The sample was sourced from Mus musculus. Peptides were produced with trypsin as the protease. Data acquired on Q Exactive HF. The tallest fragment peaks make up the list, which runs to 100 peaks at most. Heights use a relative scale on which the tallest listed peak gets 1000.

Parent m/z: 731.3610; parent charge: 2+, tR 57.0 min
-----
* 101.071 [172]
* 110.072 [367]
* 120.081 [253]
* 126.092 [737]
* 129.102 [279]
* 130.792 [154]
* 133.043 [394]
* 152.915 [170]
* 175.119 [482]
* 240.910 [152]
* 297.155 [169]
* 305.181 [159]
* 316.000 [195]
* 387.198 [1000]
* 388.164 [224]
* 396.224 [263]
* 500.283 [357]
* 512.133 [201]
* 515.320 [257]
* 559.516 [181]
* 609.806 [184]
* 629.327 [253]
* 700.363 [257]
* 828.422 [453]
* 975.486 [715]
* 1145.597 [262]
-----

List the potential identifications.
VGC(+57.02)K(+42.01)FQAEIPDR (prob. 99%)

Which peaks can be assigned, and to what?
y1 = 175.12; y3 = 387.20; y4 = 500.28; y5 = 629.33; y6 = 700.36; y7 = 828.42; y8 = 975.49; y9 = 1145.60; a2 = 129.10; GC(+57.02)K(+42.01) internal = 388.16; Imm-Q = 101.07; Imm-F = 120.08; Imm-K(ac)-NH3 = 126.09; Imm-C(cam) = 133.04

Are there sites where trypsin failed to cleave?
None present.

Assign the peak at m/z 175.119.
At m/z 175.119: y1, corresponding to the last residue (R), charge 1+.

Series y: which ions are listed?
y1, y3, y4, y5, y6, y7, y8 and y9.